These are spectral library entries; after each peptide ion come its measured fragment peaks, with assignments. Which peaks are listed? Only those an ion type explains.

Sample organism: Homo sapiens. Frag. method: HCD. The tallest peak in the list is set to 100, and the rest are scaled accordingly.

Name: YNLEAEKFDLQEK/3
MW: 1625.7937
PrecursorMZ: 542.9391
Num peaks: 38
120.08 4 imm(F)
129.10 28 y1-H2O
130.09 6 y1-NH3
136.08 100 imm(Y)
147.11 10 y1
173.09 4 internal EA-CO
200.14 14 internal NL-CO
201.09 5 internal EA
215.14 8 internal LE-CO
228.13 6 internal NL
242.15 3 internal LQ
243.13 8 internal LE
250.12 5 a2
258.15 10 y2-H2O
261.09 9 b2-NH3
276.16 9 y2
278.11 17 b2
314.17 4 internal LEA
357.18 6 internal NLE
376.19 3 internal FDL
386.20 3 y3-H2O
387.19 4 y3-NH3
404.21 5 y3
502.23 3 b4-H2O
517.30 10 y4
554.29 5 y9 2+
609.81 5 y10-H2O 2+
632.32 11 y5
675.35 4 y11 2+
723.86 4 y12-NH3 2+
732.37 3 y12 2+
761.38 3 y6-H2O
779.39 22 y6
889.48 3 y7-H2O
907.49 8 y7
1036.53 6 y8
1107.57 8 y9
1236.61 4 y10
Match confidence: high, 99%